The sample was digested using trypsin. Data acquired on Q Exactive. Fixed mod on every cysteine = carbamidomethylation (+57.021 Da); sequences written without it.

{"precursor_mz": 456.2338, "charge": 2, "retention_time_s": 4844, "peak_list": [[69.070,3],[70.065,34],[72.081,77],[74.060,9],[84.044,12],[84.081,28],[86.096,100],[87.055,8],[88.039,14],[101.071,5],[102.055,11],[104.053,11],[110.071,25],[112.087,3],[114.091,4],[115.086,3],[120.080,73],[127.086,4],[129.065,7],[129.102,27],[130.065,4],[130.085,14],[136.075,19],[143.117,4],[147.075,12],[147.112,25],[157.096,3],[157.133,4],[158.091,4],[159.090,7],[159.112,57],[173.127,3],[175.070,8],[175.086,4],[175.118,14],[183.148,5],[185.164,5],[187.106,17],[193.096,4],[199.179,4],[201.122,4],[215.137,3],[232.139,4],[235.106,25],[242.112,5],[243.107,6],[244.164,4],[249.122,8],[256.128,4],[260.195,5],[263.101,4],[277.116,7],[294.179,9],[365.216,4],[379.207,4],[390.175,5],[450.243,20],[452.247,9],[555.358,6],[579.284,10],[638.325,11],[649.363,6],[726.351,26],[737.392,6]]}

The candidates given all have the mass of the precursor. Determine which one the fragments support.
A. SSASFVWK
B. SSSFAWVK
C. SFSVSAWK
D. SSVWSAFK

D fits best. b and y ions matched to peaks: 4 for A, 3 for B, 3 for C and 7 for D.

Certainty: 99%
Matched peaks: y_1 = 147.112, y_2 = 294.179, y_3 = 365.216, y_4 = 452.247, y_5 = 638.325, y_6 = 737.392, b_2 = 175.070, y_1-H2O = 129.102, y_1-NH3 = 130.085, b_3-H2O = 256.128, a_2 = 147.075, immonium V = 72.081, immonium K-NH3 = 84.081, immonium F = 120.080, immonium W = 159.090